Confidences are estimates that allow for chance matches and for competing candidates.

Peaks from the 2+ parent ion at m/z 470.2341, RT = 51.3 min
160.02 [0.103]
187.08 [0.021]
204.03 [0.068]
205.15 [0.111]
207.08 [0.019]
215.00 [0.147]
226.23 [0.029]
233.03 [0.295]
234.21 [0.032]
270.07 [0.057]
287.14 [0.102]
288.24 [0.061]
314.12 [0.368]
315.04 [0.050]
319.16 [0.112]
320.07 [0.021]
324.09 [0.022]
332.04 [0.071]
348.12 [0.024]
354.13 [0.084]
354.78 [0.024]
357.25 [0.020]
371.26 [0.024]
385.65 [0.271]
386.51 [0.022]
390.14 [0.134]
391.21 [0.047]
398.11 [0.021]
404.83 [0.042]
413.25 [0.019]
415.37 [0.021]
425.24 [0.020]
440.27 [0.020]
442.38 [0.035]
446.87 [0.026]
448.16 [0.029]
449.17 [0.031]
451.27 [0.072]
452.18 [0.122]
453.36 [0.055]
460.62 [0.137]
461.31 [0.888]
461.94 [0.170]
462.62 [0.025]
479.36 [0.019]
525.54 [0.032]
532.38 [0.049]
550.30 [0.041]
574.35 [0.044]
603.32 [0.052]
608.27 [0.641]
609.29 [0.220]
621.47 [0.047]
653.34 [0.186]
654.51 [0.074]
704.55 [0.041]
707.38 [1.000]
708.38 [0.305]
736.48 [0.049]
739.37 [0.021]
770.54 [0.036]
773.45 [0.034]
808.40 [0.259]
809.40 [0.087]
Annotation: 707.38 -> y7, 608.27 -> y6, 314.12 -> b3-H2O, 708.38 -> y7 M+1, 233.03 -> b2, 808.40 -> y8, 609.29 -> y6 M+1, 215.00 -> b2-H2O, 390.14 -> y4, 319.16 -> y3, 205.15 -> a2, 809.40 -> y8 M+1, 354.13 -> y7²⁺, 332.04 -> b3, 204.03 -> y2, 603.32 -> b6-H2O, 391.21 -> y4 M+1, 550.30 -> b5, 187.08 -> y2-NH3
Peptide call: MTVFAAN(+0.98)GK 98%
PTMs: deamidation on N7; Monoisotopic mass: 938.4532 Da; Mass error: +0.5 ppm; Matched intensity: 56%; Bond coverage: 6 of 8; Organism: Thermaerobacillus caldiproteolyticus; Precursor neutral mass: 938.454 Da; Residues whose order the peaks leave open: F4-A5, G8-K9

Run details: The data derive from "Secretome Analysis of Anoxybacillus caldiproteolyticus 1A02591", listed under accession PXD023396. Origin (species): Thermaerobacillus caldiproteolyticus. Recorded for this sample: strain: 1A02591; material: culture supernatant (secretome); medium: casein medium (0.3% casein, 0.2% yeast extract, artificial seawater, pH 7.5); time: 12 h growth at 55°C; extract: TCA/acetone precipitated proteins, trypsin digest; genome: JAEILW000000000. The proteins were cleaved with trypsin. Spectra were acquired by CID fragmentation; the instrument was LTQ Orbitrap Elite. Fragments were measured at unit resolution, so match them within 0.5 m/z.